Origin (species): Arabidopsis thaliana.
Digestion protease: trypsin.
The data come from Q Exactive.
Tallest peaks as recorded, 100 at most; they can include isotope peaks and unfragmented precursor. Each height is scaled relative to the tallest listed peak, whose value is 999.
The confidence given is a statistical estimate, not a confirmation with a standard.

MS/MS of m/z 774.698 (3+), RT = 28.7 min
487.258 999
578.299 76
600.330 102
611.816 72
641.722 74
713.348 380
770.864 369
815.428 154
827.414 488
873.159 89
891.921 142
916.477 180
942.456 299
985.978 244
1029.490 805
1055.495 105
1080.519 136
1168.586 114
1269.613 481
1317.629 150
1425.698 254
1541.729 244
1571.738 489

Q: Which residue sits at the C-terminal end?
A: It is lysine (K).

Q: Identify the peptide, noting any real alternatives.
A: YTSSTELDGVDTHTSQIPNEK - 99%

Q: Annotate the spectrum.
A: {"487.258": "y4", "600.330": "y5", "713.348": "y13++", "770.864": "y14++", "815.428": "y7", "827.414": "y15++", "891.921": "y16++", "916.477": "y8", "942.456": "y17++", "985.978": "y18++", "1029.490": "y19++", "1269.613": "y11", "1425.698": "y13"}

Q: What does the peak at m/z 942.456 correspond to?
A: The m/z 942.456 peak is y17++, meaning the last 17 residues (TELDGVDTHTSQIPNEK), charge 2+.

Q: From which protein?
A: SLH domain-containing protein (Q9FHB9), residues 194 to 214; number of other genes with the same peptide: 5.

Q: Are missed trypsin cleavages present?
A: Missed cleavages: none.

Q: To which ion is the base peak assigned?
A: The ion y4 gives the peak at m/z 487.258; it corresponds to the last 4 residues (PNEK), charge 1+.